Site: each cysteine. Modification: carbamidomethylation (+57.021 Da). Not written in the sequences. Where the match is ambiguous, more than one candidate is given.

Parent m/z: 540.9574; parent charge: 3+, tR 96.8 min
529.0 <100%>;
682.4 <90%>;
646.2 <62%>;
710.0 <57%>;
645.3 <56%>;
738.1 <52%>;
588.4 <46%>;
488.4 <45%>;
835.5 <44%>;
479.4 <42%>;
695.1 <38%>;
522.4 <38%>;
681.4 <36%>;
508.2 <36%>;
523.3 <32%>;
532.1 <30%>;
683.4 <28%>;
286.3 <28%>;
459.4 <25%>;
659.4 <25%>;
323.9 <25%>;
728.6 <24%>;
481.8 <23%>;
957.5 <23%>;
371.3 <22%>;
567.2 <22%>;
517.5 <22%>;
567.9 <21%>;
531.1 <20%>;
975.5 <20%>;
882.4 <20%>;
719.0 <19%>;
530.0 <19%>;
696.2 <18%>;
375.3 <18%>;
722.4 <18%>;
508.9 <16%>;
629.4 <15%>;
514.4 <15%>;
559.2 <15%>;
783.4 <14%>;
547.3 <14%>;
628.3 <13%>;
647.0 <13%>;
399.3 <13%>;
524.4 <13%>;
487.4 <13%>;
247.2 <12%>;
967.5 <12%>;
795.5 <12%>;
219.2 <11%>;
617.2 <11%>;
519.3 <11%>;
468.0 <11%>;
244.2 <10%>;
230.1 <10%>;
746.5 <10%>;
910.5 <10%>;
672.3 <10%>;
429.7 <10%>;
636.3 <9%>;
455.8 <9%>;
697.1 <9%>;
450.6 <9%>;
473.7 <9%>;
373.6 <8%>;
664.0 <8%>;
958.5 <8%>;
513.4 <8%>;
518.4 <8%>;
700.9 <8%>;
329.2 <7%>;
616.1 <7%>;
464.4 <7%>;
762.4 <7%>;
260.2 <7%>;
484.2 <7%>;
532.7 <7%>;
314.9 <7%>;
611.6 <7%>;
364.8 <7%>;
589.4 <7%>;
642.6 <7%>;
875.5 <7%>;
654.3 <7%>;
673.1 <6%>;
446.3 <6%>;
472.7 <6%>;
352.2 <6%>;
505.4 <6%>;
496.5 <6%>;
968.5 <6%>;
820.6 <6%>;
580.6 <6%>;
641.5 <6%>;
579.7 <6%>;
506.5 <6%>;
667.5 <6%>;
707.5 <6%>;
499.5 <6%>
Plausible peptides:
  LAFNTVGGDSATNILK (99%)
Mods: none; Elemental formula: C71H117N19O24; Calculated monoisotopic mass: 1619.8519 Da; Precursor mass error: -0.9 ppm; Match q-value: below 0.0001; Precursor neutral mass: 1619.850 Da; Residues whose order the peaks leave open: L1-A2, G7-D9, N13-I14
Fragment ions:
260.2  y2
487.4  y4
588.4  y5
659.4  y6
746.5  y7
975.5  y10
488.4  y10(2+)
645.3  y13(2+)
719.0  y14(2+)
446.3  b4
547.3  b5
646.2  b6
875.5  b9
481.8  b10(2+)
517.5  b11(2+)
567.9  b12(2+)
681.4  b14(2+)
738.1  b15(2+)
641.5  y6-H2O
628.3  b6-H2O
508.2  b11-H2O(2+)
589.4  y5 13C
647.0  b6 13C

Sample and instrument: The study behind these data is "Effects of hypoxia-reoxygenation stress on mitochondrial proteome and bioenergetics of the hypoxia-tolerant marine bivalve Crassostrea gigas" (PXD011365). Organism: Magallana gigas. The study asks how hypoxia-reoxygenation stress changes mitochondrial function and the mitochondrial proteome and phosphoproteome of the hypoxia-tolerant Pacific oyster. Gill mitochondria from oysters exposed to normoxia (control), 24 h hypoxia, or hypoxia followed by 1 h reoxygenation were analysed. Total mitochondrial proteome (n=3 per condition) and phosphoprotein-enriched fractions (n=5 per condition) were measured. Conditions of this sample: material: gill mitochondria; extract: phosphoprotein-enriched mitochondrial proteins. The proteins underwent trypsin digestion. Ions fragmented via CID. MS2 resolution: low (0.5 m/z tolerance).